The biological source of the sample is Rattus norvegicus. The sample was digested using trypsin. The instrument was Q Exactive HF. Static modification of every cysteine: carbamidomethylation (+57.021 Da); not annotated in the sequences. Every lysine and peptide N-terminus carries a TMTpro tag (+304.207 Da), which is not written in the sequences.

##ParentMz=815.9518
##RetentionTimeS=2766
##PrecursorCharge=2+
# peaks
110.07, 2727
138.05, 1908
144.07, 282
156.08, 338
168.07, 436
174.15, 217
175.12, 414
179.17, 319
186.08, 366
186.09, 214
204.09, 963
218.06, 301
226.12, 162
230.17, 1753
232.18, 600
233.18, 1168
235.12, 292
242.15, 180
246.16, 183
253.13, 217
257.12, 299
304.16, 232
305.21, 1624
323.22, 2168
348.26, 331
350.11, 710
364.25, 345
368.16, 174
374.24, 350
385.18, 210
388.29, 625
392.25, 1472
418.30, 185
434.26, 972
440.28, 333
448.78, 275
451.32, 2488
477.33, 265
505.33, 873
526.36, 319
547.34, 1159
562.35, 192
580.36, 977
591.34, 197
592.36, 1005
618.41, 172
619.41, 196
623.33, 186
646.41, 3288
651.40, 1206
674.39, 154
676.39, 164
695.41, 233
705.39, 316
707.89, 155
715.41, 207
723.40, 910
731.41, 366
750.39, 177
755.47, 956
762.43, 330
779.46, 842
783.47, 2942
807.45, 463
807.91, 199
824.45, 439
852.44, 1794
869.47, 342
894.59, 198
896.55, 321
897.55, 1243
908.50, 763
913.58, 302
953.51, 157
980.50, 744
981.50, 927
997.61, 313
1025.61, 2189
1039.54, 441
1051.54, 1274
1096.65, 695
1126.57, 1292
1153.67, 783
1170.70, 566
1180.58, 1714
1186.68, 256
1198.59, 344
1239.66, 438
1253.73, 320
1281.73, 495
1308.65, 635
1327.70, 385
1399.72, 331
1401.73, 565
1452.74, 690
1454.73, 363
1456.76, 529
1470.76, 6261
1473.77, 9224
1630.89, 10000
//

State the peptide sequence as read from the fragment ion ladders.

In neutral form, the 2+ precursor at m/z 815.9518 has a mass of 1629.889 Da.

Series: y; read from: C-terminus; start: water plus a proton (19.018):
y1 451.32: +432.30 = K(+304.21)
y2 580.36: +129.04 = E
y3 651.40: +71.04 = A
y4 779.46: +128.06 = Q
y5 908.50: +129.04 = E
y6 1039.54: +131.04 = M
y7 1126.57: +87.03 = S
y8 1239.66: +113.09 = L/I
Beyond the last y ion, up to the whole peptide (MH+): 391.24 = S with the terminal +304.21

b series, N-terminal end first, starting from the mass of a proton (1.007):
b1 392.25: +391.24 = S with the terminal +304.21
b2 505.33: +113.08 = L/I
b3 592.36: +87.03 = S
b4 723.40: +131.04 = M
b5 852.44: +129.04 = E
b6 980.50: +128.06 = Q
b7 1051.54: +71.04 = A
b8 1180.58: +129.04 = E
From the last b ion to the whole peptide (MH+ - H2O): 432.31 = K(+304.21)

The peptide assignment is SISMEQAEK, for which the calculated mass is 1629.889 Da. Telling L from I takes more than these masses.

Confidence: secure
Matched peaks: whole tag (305.21), a1 (364.25), b1 (392.25), y1 (451.32), a2 (477.33), b2 (505.33), y2-H2O (562.35), y2 (580.36), b3 (592.36), y3 (651.40), a4 (695.41), b4-H2O (705.39), b4 (723.40), y4-NH3 (762.43), y4 (779.46), a5 (824.45), b5 (852.44), y5 (908.50), b6 (980.50), y6 (1039.54), b7 (1051.54), y7 (1126.57), b8 (1180.58), y8 (1239.66), precursor (1630.89)